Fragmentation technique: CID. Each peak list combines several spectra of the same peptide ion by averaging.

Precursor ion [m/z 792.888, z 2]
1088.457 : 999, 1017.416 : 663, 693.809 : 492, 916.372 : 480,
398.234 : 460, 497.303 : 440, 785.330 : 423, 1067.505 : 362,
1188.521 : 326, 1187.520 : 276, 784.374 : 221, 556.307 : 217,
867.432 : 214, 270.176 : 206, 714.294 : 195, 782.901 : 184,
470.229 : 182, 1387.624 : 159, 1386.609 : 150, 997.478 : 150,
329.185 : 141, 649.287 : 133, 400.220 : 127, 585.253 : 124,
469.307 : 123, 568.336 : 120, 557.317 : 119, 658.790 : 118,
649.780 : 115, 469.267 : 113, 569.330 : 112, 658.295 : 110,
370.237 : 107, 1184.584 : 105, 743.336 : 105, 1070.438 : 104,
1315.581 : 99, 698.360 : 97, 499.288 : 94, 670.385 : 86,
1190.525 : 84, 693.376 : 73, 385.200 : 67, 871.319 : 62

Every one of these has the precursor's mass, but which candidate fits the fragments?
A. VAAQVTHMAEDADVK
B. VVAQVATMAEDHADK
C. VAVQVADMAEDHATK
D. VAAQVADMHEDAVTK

B. Number of matched b and y ions: 2 for A, 17 for B, 10 for C and 2 for D.

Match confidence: 99%
Peaks accounted for:
- 1088.457: y10
- 1017.416: y9
- 693.809: y13^2
- 916.372: y8
- 398.234: b4
- 497.303: b5
- 785.330: y7
- 1188.521: y11+i
- 1187.520: y11
- 270.176: b3
- 714.294: y6
- 470.229: y4
- 1387.624: y13+i
- 1386.609: y13
- 649.287: y12-H2O^2
- 585.253: y5
- 469.307: a5
- 568.336: b6
- 658.790: y12^2+i
- 649.780: y12-NH3^2
- 658.295: y12^2
- 370.237: a4
- 743.336: y14^2
- 1070.438: y10-H2O
- 1315.581: y12